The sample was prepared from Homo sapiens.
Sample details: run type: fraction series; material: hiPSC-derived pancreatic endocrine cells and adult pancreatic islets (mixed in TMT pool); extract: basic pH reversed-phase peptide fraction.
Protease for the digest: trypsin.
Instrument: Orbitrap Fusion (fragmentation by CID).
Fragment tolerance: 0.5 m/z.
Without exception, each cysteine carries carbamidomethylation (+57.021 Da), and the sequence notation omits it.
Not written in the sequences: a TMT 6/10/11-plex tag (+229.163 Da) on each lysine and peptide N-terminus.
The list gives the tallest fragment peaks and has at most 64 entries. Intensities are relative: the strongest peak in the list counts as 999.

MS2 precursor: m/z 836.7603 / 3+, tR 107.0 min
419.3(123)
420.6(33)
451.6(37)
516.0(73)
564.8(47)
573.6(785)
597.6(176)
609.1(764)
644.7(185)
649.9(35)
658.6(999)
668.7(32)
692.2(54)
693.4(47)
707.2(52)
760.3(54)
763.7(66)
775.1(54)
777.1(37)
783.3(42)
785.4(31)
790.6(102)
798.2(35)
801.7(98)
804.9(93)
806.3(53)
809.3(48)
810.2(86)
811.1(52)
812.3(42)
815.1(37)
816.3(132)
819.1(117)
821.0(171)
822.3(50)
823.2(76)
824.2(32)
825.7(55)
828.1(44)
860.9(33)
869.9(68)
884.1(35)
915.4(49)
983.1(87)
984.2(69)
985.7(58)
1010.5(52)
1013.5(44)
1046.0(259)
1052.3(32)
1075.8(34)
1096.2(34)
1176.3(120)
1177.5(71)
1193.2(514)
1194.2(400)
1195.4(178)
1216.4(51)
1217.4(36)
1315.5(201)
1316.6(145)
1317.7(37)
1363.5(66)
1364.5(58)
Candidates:
1) EKANEDAVPLCMSADFPR, 99%
PTMs: only the fixed ones | Mass error: +1.5 ppm | Bonds covered: 8 of 17 | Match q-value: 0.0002 | Protein match: Alpha-ketoglutarate-dependent dioxygenase FTO (FTO, Q9C0B1) | Observed mass: 2507.259 Da | Order not fixed by the main ion series: E1-D6, S13-D15, F16-R18
Annotated peaks:
658.6	b8++
573.6	b6++
609.1	b7++
1193.2	y10
1194.2	y10 13C
1046.0	b15++
1315.5	b8
597.6	y10++
1316.6	b8 13C
419.3	y3
1176.3	y10-NH3
983.1	y8
823.2	y7
984.2	y8 13C
1363.5	y12
1364.5	y12 13C
692.2	y6
1216.4	b7
1013.5	b5-NH3
1217.4	b7 13C
1096.2	y9
824.2	y7 13C